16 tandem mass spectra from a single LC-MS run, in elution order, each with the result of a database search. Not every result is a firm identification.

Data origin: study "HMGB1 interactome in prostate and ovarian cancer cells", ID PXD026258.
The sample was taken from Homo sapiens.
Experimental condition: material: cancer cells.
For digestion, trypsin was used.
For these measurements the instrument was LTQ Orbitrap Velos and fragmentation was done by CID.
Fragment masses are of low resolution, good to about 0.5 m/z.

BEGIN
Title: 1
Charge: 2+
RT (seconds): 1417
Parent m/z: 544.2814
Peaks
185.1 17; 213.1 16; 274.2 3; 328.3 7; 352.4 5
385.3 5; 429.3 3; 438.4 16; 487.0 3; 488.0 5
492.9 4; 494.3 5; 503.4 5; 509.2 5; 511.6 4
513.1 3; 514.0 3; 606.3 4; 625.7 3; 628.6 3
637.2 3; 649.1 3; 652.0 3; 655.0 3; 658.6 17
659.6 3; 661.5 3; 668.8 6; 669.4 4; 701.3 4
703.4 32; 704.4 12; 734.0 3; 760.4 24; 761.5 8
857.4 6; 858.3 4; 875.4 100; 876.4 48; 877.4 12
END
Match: LVDGPCTQVR
Assignment confidence: high
Species: Homo sapiens
Annotation: 185.1 (a2), 213.1 (b2), 274.2 (y2), 328.3 (b3), 352.4 (y6^2+), 438.4 (y8^2+), 503.4 (y4), 606.3 (y5), 703.4 (y6), 704.4 (y6 13C), 760.4 (y7), 761.5 (y7 13C), 857.4 (y8-18), 875.4 (y8), 876.4 (y8 13C)

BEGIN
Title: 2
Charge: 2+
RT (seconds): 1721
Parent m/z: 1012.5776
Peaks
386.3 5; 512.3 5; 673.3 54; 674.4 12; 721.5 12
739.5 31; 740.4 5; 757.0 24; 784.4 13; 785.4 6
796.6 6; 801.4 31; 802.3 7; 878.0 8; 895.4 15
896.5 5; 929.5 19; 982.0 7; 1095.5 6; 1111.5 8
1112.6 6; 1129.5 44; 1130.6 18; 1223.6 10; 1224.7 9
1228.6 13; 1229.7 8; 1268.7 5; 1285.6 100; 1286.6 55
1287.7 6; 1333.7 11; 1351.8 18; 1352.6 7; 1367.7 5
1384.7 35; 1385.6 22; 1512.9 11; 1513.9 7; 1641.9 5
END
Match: GIVLEKVGVEAKQP[+15.9949]NSAIR
Assignment confidence: moderate
Annotation: 512.3 (b5), 673.3 (y6), 674.4 (y6 13C), 721.5 (b7-18), 739.5 (b7), 740.4 (b7 13C), 757.0 (y14^2+), 784.4 (y7-17), 785.4 (y7-17 13C), 796.6 (b8), 801.4 (y7), 802.3 (y7 13C), 878.0 (y16^2+), 895.4 (b9), 896.5 (b9 13C), 929.5 (y8), 1095.5 (b11), 1111.5 (y10-18), 1112.6 (y10-18 13C), 1129.5 (y10), 1130.6 (y10 13C), 1223.6 (b12), 1224.7 (b12 13C), 1228.6 (y11), 1229.7 (y11 13C), 1268.7 (y12-17), 1285.6 (y12), 1286.6 (y12 13C), 1333.7 (b13-18), 1351.8 (b13), 1352.6 (b13 13C), 1367.7 (y13-17), 1384.7 (y13), 1385.6 (y13 13C), 1512.9 (y14), 1513.9 (y14 13C), 1641.9 (y15)

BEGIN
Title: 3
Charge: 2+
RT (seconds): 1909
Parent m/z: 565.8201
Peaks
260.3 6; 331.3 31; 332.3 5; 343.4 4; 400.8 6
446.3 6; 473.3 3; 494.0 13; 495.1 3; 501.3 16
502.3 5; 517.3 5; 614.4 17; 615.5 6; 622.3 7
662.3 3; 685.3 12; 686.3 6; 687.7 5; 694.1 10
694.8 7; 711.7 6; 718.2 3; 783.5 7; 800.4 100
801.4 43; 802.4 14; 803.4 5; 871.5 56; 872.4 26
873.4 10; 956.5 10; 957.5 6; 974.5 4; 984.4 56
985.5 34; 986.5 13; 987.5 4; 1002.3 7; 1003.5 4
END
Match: RMNVLADALK
Assignment confidence: very high
Molecular formula: C48H87N15O14S; Precursor mass error: -1.9 ppm; Matched intensity: 76%; Species: Homo sapiens
Annotation: 331.3 (y3), 446.3 (y4), 473.3 (a4), 501.3 (b4), 502.3 (b4 13C), 517.3 (y5), 614.4 (b5), 615.5 (b5 13C), 685.3 (b6), 686.3 (b6 13C), 783.5 (b7-17), 800.4 (b7), 801.4 (b7 13C), 871.5 (b8), 872.4 (b8 13C), 956.5 (y9-18 or a9), 974.5 (y9), 984.4 (b9), 985.5 (b9 13C)

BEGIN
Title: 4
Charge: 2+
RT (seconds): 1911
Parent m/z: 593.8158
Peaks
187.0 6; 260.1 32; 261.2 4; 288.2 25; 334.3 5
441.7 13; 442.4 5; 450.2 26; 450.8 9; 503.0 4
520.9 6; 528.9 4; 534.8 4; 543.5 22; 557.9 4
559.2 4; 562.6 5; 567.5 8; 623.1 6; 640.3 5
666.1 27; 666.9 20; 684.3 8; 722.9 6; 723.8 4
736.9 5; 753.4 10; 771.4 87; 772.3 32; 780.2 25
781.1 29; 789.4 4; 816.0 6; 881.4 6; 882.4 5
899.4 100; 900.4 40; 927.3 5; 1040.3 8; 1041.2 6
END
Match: TWKSNYFLK
Assignment confidence: very high
Molecular formula: C58H83N13O14; Precursor mass error: -1.0 ppm; Matched intensity: 69%
Annotation: 260.1 (y2 or a2), 288.2 (b2), 450.2 (y7^2+), 503.0 (b4), 543.5 (y8^2+), 684.3 (y5), 753.4 (y6-18), 771.4 (y6), 772.3 (y6 13C), 780.2 (b6), 881.4 (y7-18), 899.4 (y7), 900.4 (y7 13C), 927.3 (b7), 1040.3 (b8), 1041.2 (b8 13C)

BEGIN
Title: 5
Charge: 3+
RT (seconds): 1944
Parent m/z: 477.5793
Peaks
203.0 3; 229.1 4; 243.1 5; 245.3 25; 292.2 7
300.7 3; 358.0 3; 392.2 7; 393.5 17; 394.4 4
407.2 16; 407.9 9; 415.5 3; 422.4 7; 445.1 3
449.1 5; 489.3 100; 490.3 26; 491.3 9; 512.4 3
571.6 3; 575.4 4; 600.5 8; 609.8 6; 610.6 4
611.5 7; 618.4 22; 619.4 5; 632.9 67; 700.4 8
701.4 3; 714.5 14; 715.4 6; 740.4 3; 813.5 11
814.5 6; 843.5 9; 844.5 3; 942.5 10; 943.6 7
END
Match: VLRLECVEPNCR
Assignment confidence: high
Annotation: 245.3 (y4^2+), 358.0 (b6^2+), 392.2 (y3), 407.2 (b7^2+ or y10^3+), 489.3 (y4), 490.3 (y4 13C), 609.8 (y10^2+), 611.5 (b5), 618.4 (y5), 619.4 (y5 13C), 700.4 (y6-17), 701.4 (y6-17 13C), 714.5 (b6), 715.4 (b6 13C), 813.5 (b7), 814.5 (b7 13C), 942.5 (b8), 943.6 (b8 13C)

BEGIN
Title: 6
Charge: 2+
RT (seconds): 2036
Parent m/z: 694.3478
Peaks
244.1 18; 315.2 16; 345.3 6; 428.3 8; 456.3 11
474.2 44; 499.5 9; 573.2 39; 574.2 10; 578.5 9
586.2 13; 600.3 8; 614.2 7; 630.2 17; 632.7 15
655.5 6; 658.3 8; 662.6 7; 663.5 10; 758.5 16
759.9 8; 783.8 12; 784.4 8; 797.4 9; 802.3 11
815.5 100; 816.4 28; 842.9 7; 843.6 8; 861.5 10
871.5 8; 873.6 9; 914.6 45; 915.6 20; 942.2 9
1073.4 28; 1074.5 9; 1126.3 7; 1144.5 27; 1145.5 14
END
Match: [+26.0157]-CTGGEVGATSALAPK
Assignment confidence: low
Annotation: 244.1 (y2), 315.2 (y3), 345.3 (b4), 428.3 (y4), 474.2 (b5), 499.5 (y5), 573.2 (b6), 574.2 (b6 13C), 586.2 (y6), 630.2 (b7), 758.5 (y8), 784.4 (b9-18), 797.4 (y9-18), 802.3 (b9), 815.5 (y9), 816.4 (y9 13C), 871.5 (b10-18), 914.6 (y10), 915.6 (y10 13C), 1073.4 (b12), 1074.5 (b12 13C), 1144.5 (b13), 1145.5 (b13 13C)

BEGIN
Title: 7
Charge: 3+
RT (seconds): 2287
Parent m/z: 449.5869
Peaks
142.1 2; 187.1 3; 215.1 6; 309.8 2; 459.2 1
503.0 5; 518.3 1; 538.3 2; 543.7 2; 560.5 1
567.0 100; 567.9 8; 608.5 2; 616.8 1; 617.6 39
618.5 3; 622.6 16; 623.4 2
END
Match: ITGASLADIMAKR
Assignment confidence: very high
Molecular formula: C57H103N17O18S; Precursor mass error: +0.1 ppm; Matched intensity: 80%; Species: Homo sapiens
Annotation: 187.1 (a2), 215.1 (b2), 503.0 (y9^2+), 538.3 (y10^2+), 567.0 (y11^2+), 608.5 (y12-18^2+), 617.6 (y12^2+)

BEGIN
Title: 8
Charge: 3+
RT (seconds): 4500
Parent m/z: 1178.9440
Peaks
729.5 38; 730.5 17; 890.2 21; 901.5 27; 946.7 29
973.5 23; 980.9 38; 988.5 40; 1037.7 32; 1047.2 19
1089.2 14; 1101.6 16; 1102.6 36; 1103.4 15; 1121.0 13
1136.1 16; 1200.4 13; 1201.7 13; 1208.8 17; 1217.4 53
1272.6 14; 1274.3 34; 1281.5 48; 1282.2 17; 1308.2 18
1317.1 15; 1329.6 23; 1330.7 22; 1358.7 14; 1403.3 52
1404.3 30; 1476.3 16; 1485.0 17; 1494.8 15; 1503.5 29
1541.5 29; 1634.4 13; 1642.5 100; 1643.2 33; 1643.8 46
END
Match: HISDLYEDLRDGHNLISLLEVLSGDSLPREK picked at isotope +1
Assignment confidence: low
Alternatives: HISDLYEDLRDGHN[+0.9840]LISLLEVLSGDSLPREK (very low); HISDLYEDLR[+0.9840]DGHNLISLLEVLSGDSLPREK (very low)
Species: Homo sapiens
Annotation for the leading candidate: 729.5 (y6), 730.5 (y6 13C), 890.2 (b15^2+), 901.5 (y8), 946.7 (b16^2+), 973.5 (b8), 980.9 (b17-18^2+), 988.5 (y9), 1037.7 (b18-18^2+), 1089.2 (y20^2+), 1101.6 (y10), 1200.4 (y11), 1217.4 (b21^2+), 1281.5 (y23^2+), 1308.2 (b23-18^2+), 1317.1 (b23^2+), 1329.6 (y12 or a11), 1403.3 (y25^2+ or b25^2+), 1485.0 (y26^2+), 1503.5 (b27^2+), 1541.5 (y27^2+), 1642.5 (y29^2+)

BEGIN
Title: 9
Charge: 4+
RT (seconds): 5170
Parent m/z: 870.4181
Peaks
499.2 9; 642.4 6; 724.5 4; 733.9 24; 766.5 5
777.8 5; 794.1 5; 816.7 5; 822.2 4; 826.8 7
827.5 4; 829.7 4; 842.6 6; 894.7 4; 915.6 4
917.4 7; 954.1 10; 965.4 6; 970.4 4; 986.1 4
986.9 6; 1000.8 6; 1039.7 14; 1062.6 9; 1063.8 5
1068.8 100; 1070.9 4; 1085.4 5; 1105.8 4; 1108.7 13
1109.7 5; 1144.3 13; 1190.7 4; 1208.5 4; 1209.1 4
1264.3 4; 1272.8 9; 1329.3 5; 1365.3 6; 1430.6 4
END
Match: no peptide assigned

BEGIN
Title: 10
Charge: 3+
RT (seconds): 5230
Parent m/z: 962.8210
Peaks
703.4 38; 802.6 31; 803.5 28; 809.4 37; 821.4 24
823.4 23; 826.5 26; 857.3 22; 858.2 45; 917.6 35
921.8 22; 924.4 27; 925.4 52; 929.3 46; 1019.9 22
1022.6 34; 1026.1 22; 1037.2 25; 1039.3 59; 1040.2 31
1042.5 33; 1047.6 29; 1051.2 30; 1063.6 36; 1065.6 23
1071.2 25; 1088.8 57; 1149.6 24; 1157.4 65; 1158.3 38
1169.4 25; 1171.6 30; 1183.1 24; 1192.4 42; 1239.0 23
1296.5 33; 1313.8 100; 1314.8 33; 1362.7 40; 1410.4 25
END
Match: MYDYHVLDMIELGIENFVSLKDIK picked at isotope +1
Assignment confidence: very high
Molecular formula: C132H205N29O39S2; Matched intensity: 52%; Species: Homo sapiens
Annotation: 703.4 (y6), 802.6 (y7), 809.4 (b6), 925.4 (y16^2+), 1037.2 (b8), 1039.3 (y18^2+), 1042.5 (b17^2+), 1063.6 (y9), 1088.8 (y19^2+), 1157.4 (y20^2+), 1183.1 (b20-18^2+), 1192.4 (b20^2+ or y10), 1239.0 (y21^2+), 1296.5 (y22^2+), 1313.8 (b22^2+), 1362.7 (y12), 1410.4 (b11)

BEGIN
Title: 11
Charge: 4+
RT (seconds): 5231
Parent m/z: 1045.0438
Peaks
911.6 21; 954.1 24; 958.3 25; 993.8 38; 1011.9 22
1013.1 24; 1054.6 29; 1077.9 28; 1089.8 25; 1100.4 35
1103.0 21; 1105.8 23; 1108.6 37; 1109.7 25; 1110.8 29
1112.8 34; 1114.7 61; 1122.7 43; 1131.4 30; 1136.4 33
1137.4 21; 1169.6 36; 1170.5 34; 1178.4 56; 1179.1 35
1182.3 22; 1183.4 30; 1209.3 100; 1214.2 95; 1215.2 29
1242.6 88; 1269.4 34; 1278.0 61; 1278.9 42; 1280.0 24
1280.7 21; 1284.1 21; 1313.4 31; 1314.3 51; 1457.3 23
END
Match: ASEKLAPEEVPLSAEAQAQQLAQ[+0.9840]ELAWCVEQLELGLKR
Assignment confidence: very low
Alternatives: ASEKLAPEEVPLSAEAQAQQLAQELAWCVEQ[+0.9840]LELGLKR (very low); ASEKLAPEEVPLSAEAQAQQ[+0.9840]LAQELAWCVEQLELGLKR (very low)
The doubt is over which residue is modified.
Annotation for the leading candidate: 911.6 (b18^2+), 1054.6 (b10), 1105.8 (y19-18^2+), 1114.7 (y19^2+), 1131.4 (b22^2+), 1179.1 (y20^2+), 1214.2 (y21^2+), 1278.0 (y22^2+), 1457.3 (y26^2+)

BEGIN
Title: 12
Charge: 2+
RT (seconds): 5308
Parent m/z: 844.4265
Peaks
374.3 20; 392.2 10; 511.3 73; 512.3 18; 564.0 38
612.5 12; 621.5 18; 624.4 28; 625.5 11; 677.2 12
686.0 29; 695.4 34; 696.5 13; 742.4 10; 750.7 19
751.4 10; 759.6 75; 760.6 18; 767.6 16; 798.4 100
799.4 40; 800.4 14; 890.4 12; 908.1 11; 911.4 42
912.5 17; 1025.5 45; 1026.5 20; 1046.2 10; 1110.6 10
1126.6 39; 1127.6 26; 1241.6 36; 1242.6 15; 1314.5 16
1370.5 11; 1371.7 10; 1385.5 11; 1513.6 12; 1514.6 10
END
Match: GLFEDTNLCAIHAKR
Assignment confidence: high
Annotation: 374.3 (y3), 511.3 (y4), 512.3 (y4 13C), 564.0 (y10^2+), 621.5 (y11^2+), 624.4 (y5), 625.5 (y5 13C), 686.0 (y12^2+), 695.4 (y6), 696.5 (y6 13C), 759.6 (y13^2+), 798.4 (y7), 799.4 (y7 13C), 890.4 (b8), 911.4 (y8), 912.5 (y8 13C), 1025.5 (y9), 1026.5 (y9 13C), 1126.6 (y10), 1127.6 (y10 13C), 1241.6 (y11), 1242.6 (y11 13C), 1314.5 (b12), 1370.5 (y12), 1371.7 (y12 13C), 1385.5 (b13), 1513.6 (b14), 1514.6 (b14 13C)

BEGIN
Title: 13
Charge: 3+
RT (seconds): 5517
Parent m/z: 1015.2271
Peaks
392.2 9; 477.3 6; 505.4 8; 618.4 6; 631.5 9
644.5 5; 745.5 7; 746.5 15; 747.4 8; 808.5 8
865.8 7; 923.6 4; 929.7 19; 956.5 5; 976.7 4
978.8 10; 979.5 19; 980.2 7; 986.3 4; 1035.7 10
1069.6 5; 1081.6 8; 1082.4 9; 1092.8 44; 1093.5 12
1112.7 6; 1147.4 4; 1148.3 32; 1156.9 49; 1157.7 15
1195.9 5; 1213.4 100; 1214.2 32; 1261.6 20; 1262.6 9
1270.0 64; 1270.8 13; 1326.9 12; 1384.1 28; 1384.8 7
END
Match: LYDIILQNLVELLQLPGLEEDKAFQK picked at isotope +1
Assignment confidence: low
Alternatives: LYDIILQN[+0.9840]LVELLQLPGLEEDKAFQK (very low); LYDIILQ[+0.9840]NLVELLQLPGLEEDKAFQK (very low); LYDIILQNLVELLQ[+0.9840]LPGLEEDKAFQK (very low)
Annotation for the leading candidate: 392.2 (b3), 477.3 (a4), 505.4 (b4), 618.4 (b5), 631.5 (y11^2+), 808.5 (y14^2+), 929.7 (y16^2+), 956.5 (b8-17), 979.5 (y17^2+), 1035.7 (y18^2+), 1069.6 (b9-17), 1092.8 (y19^2+), 1156.9 (y20^2+), 1213.4 (y21^2+), 1261.6 (y11), 1262.6 (y11 13C), 1270.0 (y22^2+), 1384.1 (y24^2+), 1384.8 (b24^2+)

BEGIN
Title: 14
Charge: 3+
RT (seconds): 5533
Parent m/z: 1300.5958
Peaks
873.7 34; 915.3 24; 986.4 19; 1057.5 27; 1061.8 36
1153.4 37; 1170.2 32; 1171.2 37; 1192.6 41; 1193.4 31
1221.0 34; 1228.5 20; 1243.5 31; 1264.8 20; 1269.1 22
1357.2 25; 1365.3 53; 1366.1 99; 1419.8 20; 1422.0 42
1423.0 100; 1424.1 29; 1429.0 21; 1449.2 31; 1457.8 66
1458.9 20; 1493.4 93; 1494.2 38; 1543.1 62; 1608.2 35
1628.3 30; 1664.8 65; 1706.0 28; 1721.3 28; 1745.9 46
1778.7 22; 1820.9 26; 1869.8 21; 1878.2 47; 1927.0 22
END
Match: LDFDPDIVAALDDDFDFDDPDN[+0.9840]LLEDDFILQANK
Assignment confidence: low
Alternatives: LDFDPDIVAALDDDFDFDDPDNLLEDDFILQAN[+0.9840]K (very low); LDFDPDIVAALDDDFDFDDPDNLLEDDFILQ[+0.9840]ANK (very low); LDFDPDIVAALDDDFDFDDPDNLLEDDFILQANK picked at isotope +1 (very low)
Annotation for the leading candidate: 873.7 (y15^2+), 915.3 (b8), 986.4 (b9), 1057.5 (b10), 1061.8 (y18^2+), 1192.6 (y10), 1422.0 (y24^2+), 1457.8 (y25^2+), 1493.4 (y26^2+), 1543.1 (y27^2+), 1745.9 (y15)

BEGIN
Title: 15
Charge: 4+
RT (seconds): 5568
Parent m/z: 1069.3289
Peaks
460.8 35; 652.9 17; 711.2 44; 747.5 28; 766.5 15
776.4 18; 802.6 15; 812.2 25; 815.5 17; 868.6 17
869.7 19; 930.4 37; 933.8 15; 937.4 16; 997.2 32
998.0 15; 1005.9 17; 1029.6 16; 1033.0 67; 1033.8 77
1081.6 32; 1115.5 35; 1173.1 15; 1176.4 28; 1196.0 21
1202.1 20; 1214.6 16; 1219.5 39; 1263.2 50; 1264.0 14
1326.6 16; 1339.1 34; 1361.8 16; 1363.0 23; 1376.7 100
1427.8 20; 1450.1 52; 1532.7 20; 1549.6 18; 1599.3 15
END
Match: SVVPNKSNNEIVLVLQQFDFNVDKAVQAFVDGSAIQVLK picked at isotope +1
Assignment confidence: moderate
Annotation: 747.5 (b14^2+), 815.5 (y8), 930.4 (y9), 1005.9 (b18^2+), 1029.6 (y10), 1115.5 (b30^3+), 1176.4 (y11), 1263.2 (b35^3+), 1339.1 (b37^3+), 1376.7 (b38^3+ or b13-18), 1450.1 (b26^2+), 1549.6 (b28^2+)

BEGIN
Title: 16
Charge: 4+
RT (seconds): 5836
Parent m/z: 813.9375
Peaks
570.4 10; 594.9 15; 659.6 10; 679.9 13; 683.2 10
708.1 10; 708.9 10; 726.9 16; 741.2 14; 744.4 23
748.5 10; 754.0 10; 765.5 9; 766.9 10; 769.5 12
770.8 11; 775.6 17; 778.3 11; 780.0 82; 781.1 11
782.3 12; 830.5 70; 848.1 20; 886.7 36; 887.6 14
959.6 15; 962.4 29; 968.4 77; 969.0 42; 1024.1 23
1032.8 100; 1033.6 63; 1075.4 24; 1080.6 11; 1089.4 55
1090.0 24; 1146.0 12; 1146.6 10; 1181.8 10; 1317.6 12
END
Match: VGATAAVYSAAILEYLTAEVLELAGN[+0.9840]ASKDLK
Assignment confidence: moderate
Annotation: 679.9 (y13^2+), 726.9 (y20^3+), 744.4 (y14^2+), 780.0 (y15^2+), 830.5 (y16^2+), 848.1 (b17^2+), 886.7 (y17^2+), 959.6 (y18-18^2+), 962.4 (b11), 968.4 (y18^2+), 1024.1 (y19-18^2+), 1032.8 (y19^2+ or y30^3+), 1075.4 (b12), 1089.4 (y20^2+), 1146.0 (y21^2+), 1146.6 (y11), 1181.8 (y22^2+), 1317.6 (b14)